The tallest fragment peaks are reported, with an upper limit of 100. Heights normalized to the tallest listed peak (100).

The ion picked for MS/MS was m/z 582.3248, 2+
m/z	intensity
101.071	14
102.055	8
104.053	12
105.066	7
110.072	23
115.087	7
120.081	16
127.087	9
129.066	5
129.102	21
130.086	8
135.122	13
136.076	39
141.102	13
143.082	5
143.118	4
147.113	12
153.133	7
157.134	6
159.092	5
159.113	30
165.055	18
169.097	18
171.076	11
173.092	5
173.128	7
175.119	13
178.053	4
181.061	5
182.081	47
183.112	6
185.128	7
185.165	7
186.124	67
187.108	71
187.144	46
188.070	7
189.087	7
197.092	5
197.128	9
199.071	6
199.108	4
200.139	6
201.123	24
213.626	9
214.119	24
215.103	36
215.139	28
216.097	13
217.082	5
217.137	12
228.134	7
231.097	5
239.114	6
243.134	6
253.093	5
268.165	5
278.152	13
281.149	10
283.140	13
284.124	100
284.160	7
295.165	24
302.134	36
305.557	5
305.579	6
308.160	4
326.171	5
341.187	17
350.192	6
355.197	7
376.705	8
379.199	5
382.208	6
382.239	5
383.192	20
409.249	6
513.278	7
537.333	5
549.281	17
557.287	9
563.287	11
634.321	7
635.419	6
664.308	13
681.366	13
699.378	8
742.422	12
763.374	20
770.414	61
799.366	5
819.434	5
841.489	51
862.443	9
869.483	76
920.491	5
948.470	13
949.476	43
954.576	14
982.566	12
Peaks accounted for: 101.071 Q immonium | 102.055 E immonium | 136.076 Y immonium | 182.081 y1 | 295.165 y2 | 341.187 b6-H2O^2+ | 350.192 b6^2+ | 376.705 b7-H2O^2+ | 513.278 b4 | 681.366 b6-H2O | 699.378 b6 | 742.422 a7 | 770.414 b7 | 841.489 a8 | 869.483 b8 | 954.576 a9 | 982.566 b9
Suggested sequence: RVQEVSAVLY
Est. probability: 0.98
Next best: none found
Modified residues: none; Error: +0.4 ppm; Taxon: Mus musculus; Termini: one end was not made by the enzyme; Order not shown by the fragments: R1-E4, V5-S6

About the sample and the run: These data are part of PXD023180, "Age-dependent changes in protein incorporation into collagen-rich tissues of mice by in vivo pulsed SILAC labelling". Organism of origin: Mus musculus. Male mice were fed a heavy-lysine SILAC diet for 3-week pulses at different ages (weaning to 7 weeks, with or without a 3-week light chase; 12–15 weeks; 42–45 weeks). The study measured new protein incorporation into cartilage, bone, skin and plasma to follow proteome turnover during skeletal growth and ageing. The sample: treatment: pulsed SILAC heavy lysine diet. The protease used was trypsin. The technique used to fragment the peptides was HCD.